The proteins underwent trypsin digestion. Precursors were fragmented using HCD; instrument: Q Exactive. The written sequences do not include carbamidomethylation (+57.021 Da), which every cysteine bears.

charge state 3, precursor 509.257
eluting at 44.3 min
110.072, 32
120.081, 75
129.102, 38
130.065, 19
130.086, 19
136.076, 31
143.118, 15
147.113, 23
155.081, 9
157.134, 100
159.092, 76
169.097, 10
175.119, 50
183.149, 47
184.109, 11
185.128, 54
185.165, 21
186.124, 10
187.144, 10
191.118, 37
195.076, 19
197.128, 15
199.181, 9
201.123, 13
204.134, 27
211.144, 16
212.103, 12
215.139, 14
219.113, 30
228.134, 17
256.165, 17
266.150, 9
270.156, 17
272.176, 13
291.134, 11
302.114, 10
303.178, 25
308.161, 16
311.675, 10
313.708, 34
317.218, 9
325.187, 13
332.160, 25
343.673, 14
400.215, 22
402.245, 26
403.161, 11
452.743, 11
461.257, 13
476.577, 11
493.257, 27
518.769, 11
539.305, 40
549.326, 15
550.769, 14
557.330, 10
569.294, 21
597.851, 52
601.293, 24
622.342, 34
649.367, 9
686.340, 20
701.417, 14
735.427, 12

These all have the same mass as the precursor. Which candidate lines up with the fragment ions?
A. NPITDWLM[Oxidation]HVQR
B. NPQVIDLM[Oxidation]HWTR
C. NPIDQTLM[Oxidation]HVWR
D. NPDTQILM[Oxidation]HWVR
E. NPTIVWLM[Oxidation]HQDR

Answer: A
b and y ions that find a matching peak: 13 for A, 2 for B, 4 for C, 2 for D and 3 for E.

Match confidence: 99%
Ions assigned:
immonium H: 110.072
immonium W: 159.092
y1: 175.119
a2: 184.109
b2-NH3: 195.076
b2: 212.103
y4++: 270.156
y2: 303.178
b3-NH3: 308.161
y5-CH4SO++: 311.675
b3: 325.187
y5++: 343.673
y6++: 400.215
y3: 402.245
internal-TDW: 403.161
y7-CH4SO++: 461.257
y7++: 493.257
y8-CH4SO++: 518.769
y4: 539.305
y8++: 550.769
y9-CH4SO++: 569.294
y9++: 601.293
y5-CH4SO: 622.342
y5: 686.340
y6-CH4SO: 735.427